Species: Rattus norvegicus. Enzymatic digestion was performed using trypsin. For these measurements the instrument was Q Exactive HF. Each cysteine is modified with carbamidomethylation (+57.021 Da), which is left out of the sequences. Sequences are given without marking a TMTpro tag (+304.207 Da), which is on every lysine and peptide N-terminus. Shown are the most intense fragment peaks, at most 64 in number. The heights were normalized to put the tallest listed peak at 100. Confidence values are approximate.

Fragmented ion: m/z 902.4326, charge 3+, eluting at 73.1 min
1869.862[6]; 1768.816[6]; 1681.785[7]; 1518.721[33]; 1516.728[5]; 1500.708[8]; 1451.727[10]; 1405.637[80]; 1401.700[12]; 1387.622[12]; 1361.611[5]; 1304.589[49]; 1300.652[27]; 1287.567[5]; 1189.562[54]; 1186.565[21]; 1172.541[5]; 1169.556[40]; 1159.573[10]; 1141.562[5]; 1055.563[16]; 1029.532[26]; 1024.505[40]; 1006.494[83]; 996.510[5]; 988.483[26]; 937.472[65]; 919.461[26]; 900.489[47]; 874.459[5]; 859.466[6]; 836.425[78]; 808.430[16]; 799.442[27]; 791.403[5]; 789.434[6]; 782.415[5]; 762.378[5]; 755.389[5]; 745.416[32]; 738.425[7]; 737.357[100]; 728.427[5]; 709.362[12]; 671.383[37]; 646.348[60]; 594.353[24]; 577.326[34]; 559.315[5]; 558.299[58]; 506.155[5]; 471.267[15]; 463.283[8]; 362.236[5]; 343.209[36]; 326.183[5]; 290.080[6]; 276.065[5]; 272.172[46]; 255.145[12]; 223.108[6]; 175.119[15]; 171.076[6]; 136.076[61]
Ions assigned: 175.119 is y_1 +R, 272.172 is y_2 +P, 343.209 is y_3 +A, 471.267 is y_4 +Q, 558.299 is y_5 +S, 671.383 is y_6 +L, 799.442 is y_7 +Q, 900.489 is y_8 +T, 1029.532 is y_9 +E, 1189.562 is y_10 +C, 1304.589 is y_11 +D, 1405.637 is y_12 +T, 1518.721 is y_13 +L, 1681.785 is y_14 +Y, 1768.816 is y_15 +S, 1869.862 is y_16 +T, 362.236 is b_1 +G, 463.283 is b_2 +T, 577.326 is b_3 +N, 737.357 is b_4 +C, 836.425 is b_5 +V, 937.472 is b_6 +T, 1024.505 is b_7 +S, 1300.652 is b_9 +YL, 1401.700 is b_10 +T, 1516.728 is b_11 +D, 255.145 is y_2-NH3, 326.183 is y_3-NH3, 782.415 is y_7-NH3, 1287.567 is y_11-NH3, 1387.622 is y_12-H2O, 1500.708 is y_13-H2O, 559.315 is b_3-H2O, 919.461 is b_6-H2O, 1006.494 is b_7-H2O, 1169.556 is b_8-H2O, 709.362 is a_4, 808.430 is a_5, 996.510 is a_7, 276.065 is int(DC), 290.080 is int(CE), 506.155 is int(TDCE), 136.076 is imm Y
Potential peptides:
* GTNCVTSYLTDCETQLSQAPR (confidence 0.99)
Error: +0.1 ppm
Matched intensity: 82%
Cleavages seen: 20 of 20
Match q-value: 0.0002
Protein: Fatty-acid amide hydrolase 1 (Faah, P97612)
Order not shown by the fragments: none